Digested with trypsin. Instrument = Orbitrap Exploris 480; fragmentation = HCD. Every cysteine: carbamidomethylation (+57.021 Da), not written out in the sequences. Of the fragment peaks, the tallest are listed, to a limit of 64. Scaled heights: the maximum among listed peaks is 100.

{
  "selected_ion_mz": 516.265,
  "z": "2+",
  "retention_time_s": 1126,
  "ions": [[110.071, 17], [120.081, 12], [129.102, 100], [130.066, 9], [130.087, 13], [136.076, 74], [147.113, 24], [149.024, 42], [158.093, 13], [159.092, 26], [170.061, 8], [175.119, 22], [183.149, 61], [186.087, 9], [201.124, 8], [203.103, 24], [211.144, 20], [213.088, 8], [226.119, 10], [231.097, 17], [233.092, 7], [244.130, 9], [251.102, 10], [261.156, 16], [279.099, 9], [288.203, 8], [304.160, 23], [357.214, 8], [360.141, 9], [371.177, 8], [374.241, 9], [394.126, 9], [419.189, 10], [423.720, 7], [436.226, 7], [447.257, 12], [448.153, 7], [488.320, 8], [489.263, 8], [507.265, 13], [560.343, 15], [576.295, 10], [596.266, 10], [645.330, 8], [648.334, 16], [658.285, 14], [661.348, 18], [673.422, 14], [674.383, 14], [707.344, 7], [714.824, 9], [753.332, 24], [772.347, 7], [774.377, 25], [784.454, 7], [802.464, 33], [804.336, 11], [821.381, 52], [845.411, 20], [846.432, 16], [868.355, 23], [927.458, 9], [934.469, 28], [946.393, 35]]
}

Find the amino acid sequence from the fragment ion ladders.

Since the precursor at m/z 516.265 has charge 2+, its neutral mass is 1030.515 Da.

y ions read from the C-terminal end; the starting point is water plus a proton (19.018):
y1 147.113: +128.095 = K
y2 261.156: +114.043 = N
y3 374.241: +113.085 = L/I
y4 489.263: +115.022 = D
y6 661.348: +172.085 = a mass that would fit A + T
y7 821.381: +160.033 = C(+57.02)
y8 934.469: +113.088 = L/I
Gap from the last y ion to MH+: 97.05 = P

From a start of one proton (1.007), the b ions read from the N-terminal end:
b2 211.144: +210.137 = a mass that would fit L/I + P
b3 371.177: +160.033 = C(+57.02)
b? 658.285: +287.108 = a mass that would fit T + W
Final b -> MH+ less water: 355.23 = a gap that this step does not resolve

So far the sequence reads PLC<172.085>DLNK, with masses in place of the unread parts. L stands for leucine or isoleucine, which have the same mass.

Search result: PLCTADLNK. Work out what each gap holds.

Gap 172.085 -> TA (172.085)
Whole peptide: calculated 1030.512 Da, measured 1030.515.

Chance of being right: 0.99
Labelled peaks:
129.102,y1-H2O
130.087,y1-NH3
147.113,y1
183.149,a2
211.144,b2
244.130,y2-NH3
261.156,y2
357.214,y3-NH3
371.177,b3
374.241,y3
448.153,internal CTAD
489.263,y4
507.265,parent-H2O²⁺
658.285,b6
661.348,y6
821.381,y7
934.469,y8